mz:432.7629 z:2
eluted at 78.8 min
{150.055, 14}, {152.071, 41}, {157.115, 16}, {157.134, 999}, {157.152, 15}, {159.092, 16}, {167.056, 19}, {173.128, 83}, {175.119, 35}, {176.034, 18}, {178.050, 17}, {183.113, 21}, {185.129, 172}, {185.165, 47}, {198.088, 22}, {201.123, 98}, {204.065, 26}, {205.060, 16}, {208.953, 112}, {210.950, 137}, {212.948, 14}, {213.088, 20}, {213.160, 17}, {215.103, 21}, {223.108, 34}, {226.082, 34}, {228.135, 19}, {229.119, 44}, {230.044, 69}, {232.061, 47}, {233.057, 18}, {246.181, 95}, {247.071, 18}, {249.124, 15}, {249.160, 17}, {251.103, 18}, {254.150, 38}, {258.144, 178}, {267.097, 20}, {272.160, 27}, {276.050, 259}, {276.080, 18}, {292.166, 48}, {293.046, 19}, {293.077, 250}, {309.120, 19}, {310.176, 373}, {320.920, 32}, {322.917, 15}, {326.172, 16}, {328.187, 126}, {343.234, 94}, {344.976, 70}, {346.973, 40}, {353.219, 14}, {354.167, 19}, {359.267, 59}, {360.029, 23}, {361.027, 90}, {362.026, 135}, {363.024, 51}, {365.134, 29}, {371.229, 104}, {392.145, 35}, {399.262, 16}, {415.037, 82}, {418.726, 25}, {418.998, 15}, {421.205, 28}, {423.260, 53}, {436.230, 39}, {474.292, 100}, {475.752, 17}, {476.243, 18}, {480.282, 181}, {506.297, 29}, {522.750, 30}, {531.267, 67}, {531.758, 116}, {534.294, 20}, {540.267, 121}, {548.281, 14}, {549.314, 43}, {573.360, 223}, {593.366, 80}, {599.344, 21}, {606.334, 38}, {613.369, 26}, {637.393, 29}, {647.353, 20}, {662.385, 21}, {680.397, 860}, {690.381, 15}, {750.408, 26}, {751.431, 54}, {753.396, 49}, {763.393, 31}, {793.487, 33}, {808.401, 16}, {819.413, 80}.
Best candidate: ALLEKYK - 30% or anything else - 70%
Fragment annotation: {"y2+": 310.176, "y5+": 680.397, "y6+": 793.487, "b2+": 185.129, "y2-H2O+": 292.166, "y5-H2O+": 662.385, "a2+": 157.134, "internal LEK-H2O": 353.219, "internal LEK": 371.229, "internal EKY": 421.205, "internal LEKY": 534.294}

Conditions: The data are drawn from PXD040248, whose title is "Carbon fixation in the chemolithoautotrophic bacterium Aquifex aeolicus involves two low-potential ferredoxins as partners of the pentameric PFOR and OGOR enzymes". This one is from Aquifex aeolicus. Experimental condition: strain: VF5; material: cells; medium: SME mineral medium with H2/CO2 and thiosulfate; time: late exponential phase; extract: soluble fraction. Enzyme used for proteolysis: trypsin. Instrument = Q Exactive; fragmentation = HCD.